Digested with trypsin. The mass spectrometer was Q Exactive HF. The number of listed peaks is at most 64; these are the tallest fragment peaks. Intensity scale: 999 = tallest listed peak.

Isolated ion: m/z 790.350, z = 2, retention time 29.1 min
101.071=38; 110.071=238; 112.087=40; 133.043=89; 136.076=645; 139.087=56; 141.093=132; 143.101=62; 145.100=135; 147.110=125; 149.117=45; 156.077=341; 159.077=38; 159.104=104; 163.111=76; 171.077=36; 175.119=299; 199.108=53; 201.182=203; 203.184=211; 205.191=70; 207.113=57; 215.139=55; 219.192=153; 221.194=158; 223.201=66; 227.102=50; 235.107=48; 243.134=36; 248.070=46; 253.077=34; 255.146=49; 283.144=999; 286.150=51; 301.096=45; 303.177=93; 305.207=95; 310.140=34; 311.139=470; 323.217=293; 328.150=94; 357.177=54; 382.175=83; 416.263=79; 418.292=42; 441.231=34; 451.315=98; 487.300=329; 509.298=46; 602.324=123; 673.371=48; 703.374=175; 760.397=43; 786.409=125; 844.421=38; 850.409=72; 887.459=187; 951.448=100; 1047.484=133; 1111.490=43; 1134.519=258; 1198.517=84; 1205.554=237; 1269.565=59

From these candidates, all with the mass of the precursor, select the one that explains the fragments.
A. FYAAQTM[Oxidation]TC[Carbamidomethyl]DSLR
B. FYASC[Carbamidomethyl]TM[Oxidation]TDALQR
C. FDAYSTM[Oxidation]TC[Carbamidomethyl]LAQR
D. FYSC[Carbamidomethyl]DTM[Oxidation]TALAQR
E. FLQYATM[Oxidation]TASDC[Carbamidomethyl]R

Choice B (FYASC[Carbamidomethyl]TM[Oxidation]TDALQR). Counting the matched b and y ions gives 5 for A, 13 for B, 3 for C, 5 for D and 1 for E.

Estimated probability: 99%
Labelled peaks: 101.071 [immonium Q] | 112.087 [immonium R-NH3] | 133.043 [immonium C(cam)] | 136.076 [immonium Y] | 159.077 [AS internal] | 175.119 [y1] | 207.113 [YA-CO internal] | 235.107 [YA internal] | 248.070 [SC[Carbamidomethyl] internal] | 283.144 [a2] | 286.150 [y2-NH3] | 303.177 [y2] | 311.139 [b2] | 382.175 [b3] | 416.263 [y3] | 487.300 [y4] | 602.324 [y5] | 703.374 [y6] | 786.409 [y7-CH4SO] | 850.409 [y7] | 887.459 [y8-CH4SO] | 951.448 [y8] | 1047.484 [y9-CH4SO] | 1111.490 [y9] | 1134.519 [y10-CH4SO] | 1198.517 [y10] | 1205.554 [y11-CH4SO] | 1269.565 [y11]